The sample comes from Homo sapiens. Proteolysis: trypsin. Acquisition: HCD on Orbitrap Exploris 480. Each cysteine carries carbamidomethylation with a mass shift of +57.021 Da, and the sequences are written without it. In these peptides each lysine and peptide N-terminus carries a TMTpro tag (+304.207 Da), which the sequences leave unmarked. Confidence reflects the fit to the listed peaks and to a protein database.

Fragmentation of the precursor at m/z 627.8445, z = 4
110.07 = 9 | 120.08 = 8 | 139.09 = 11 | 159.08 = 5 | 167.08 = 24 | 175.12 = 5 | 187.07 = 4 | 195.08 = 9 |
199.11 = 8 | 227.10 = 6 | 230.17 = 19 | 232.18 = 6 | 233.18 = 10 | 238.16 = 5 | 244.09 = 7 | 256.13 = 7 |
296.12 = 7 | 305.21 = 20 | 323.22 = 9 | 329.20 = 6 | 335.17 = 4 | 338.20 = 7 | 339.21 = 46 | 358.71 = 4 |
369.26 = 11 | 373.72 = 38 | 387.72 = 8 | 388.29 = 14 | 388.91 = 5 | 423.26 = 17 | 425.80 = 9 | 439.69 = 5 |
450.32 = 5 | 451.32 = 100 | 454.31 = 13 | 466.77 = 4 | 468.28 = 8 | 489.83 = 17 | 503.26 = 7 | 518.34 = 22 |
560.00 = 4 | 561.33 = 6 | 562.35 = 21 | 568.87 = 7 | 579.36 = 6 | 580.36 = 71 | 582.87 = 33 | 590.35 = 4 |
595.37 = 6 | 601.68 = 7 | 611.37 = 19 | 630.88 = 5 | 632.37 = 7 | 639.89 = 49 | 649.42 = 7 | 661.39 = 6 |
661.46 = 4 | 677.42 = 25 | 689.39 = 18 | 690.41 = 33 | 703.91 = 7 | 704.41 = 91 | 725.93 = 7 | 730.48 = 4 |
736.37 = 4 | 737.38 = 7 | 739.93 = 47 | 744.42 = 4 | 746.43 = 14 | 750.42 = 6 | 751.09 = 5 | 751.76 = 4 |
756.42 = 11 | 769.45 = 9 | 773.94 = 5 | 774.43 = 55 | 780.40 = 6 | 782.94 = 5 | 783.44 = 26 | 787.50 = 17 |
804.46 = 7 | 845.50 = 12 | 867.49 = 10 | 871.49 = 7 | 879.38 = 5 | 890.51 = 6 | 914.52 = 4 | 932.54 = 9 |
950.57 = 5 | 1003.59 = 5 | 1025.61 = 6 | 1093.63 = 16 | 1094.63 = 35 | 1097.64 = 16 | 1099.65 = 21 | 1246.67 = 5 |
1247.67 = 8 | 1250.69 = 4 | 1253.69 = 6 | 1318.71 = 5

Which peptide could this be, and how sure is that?
KLGAGEGGEASVS[Phospho]PEK
Posterior probability: 0.99
Runners-up: none

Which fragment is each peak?
- y1, 451.32
- b9²⁺, 704.41
- y2, 580.36
- b11-H2O²⁺, 774.43
- b8²⁺, 639.89
- b10²⁺, 739.93
- y3²⁺, 339.21
- y4-H3PO4²⁺, 373.72
- b6²⁺, 582.87
- b11²⁺, 783.44
- y3, 677.42
- b5²⁺, 518.34
- y2-H2O, 562.35
- intact tag, 305.21
- b7²⁺, 611.37
- b4²⁺, 489.83
- y5-H3PO4²⁺, 423.26
- y4-H3PO4, 746.43
- b3²⁺, 454.31
- y5-H3PO4, 845.50
- b1²⁺, 369.26
- b13-H3PO4²⁺, 867.49
- b2²⁺, 425.80
- y6-H3PO4, 932.54
- int PE-CO, 199.11
- int GEG, 244.09
- int PE, 227.10
- int AS, 159.08
- b8-H2O²⁺, 630.88
- y10-H3PO4, 1246.67
- int GE, 187.07
- y6-H3PO4²⁺, 466.77

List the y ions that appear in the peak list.
y1, y2 and y3.